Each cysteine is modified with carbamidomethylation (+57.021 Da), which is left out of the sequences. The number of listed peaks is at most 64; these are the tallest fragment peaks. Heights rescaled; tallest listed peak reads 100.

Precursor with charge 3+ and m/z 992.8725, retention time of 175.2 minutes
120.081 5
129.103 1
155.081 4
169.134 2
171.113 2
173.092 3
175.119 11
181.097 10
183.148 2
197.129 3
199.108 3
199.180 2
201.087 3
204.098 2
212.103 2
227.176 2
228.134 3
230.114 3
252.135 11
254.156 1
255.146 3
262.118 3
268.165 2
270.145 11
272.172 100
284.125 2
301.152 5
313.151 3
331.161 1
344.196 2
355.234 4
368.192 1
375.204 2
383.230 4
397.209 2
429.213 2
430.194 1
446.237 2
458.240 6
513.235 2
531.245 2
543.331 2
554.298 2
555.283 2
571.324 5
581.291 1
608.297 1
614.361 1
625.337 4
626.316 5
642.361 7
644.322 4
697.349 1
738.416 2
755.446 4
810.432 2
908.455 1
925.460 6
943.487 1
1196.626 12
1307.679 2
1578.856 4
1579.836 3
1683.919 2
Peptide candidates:
1) AETQTLPVFNLAIPTALPGVNSEILDPR | fairly confident
Chemical formula: C134H218N34O42; Error: -0.4 ppm; Intensity explained: 85%; Bonds covered: 9 of 27; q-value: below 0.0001; Protein: Phosphoenolpyruvate carboxykinase (ATP) (pckA, B4F025); Position in protein: 469-496; Protein's organism: Proteus mirabilis; Precursor neutral mass: 2975.596 Da; Order not shown by the fragments: A1-E2, T3-Q4, P7-I13, P14-L17, P18-V20, N21-D26
Ions assigned:
mz,ion
175.119,y1+
272.172,y2+
943.487,y8+
1196.626,y11+
1578.856,y15+
201.087,b2+
430.194,b4+
531.245,b5+
644.322,b6+
255.146,y2-NH3+
284.125,b3-H2O+
513.235,b5-H2O+
626.316,b6-H2O+
1579.836,b15-NH3+
173.092,a2+
155.081,internal PG
169.134,internal PV-CO
171.113,internal PT-CO
181.097,internal PT-H2O
197.129,internal PV
199.108,internal PT
199.180,internal IL-CO
212.103,internal TQ-H2O
227.176,internal IL
228.134,internal NL
230.114,internal TQ
252.135,internal PTA-H2O
262.118,internal FN
268.165,internal LPG
270.145,internal PTA
301.152,internal VNS
313.151,internal TQT-H2O
331.161,internal TQT
344.196,internal PVF
368.192,internal PGVN
375.204,internal FNL
383.230,internal AIPT
446.237,internal FNLA
458.240,internal PVFN
571.324,internal PVFNL
642.361,internal PVFNLA
120.081,immonium F

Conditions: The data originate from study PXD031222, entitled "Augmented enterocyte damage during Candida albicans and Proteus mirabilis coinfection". The study's record names Candida albicans and Proteus mirabilis HI4320. Enzyme: trypsin. Instrument | Q Exactive HF.